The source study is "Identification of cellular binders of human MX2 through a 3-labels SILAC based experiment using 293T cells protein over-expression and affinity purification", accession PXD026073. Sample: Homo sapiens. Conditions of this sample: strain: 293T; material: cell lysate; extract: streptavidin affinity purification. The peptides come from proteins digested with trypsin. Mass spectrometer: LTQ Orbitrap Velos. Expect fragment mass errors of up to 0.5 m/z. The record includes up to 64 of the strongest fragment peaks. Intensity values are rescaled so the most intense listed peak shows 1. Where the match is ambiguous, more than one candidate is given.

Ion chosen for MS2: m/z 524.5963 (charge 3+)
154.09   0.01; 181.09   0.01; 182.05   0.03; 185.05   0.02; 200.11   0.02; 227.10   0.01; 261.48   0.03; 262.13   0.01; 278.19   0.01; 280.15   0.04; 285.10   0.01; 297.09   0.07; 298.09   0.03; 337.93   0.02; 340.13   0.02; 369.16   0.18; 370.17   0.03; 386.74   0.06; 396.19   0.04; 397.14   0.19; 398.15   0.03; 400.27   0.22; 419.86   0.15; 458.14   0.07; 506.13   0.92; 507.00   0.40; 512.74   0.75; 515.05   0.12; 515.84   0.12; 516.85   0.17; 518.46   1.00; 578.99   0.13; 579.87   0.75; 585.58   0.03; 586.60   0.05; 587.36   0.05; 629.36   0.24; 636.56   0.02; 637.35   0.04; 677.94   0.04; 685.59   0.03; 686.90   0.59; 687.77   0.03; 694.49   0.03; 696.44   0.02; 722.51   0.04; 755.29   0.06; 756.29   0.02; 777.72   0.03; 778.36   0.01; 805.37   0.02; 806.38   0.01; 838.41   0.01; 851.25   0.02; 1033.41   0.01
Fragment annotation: 637.35 y5, 400.27 y6(2+), 506.13 y8(2+), 579.87 y9(2+), 629.36 y10(2+), 419.86 y10(3+), 686.90 y11(2+), 722.51 y12(2+), 696.44 b12(2+), 677.94 y11-18(2+), 182.05 b2-18, 297.09 b3-18, 396.19 b4-18, 397.14 b4-17, 755.29 b7-18, 516.85 b9-18(2+), 518.46 prec-18(3+), 398.15 b4-17 iso1
Interpretation: QADVFPDR[+6.0201]DHFGR[+6.0201], 99%
Mods: a heavy SILAC label on R8 and a heavy SILAC label on R13 | Theoretical neutral mass: 1570.7679 Da | Mass error: -0.6 ppm | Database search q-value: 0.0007 | Protein: Methylcrotonoyl-CoA carboxylase beta chain, mitochondrial (MCCC2, Q9HCC0) | Neutral mass: 1570.767 Da | Order not fixed by the main ion series: P6-D7, D9-G12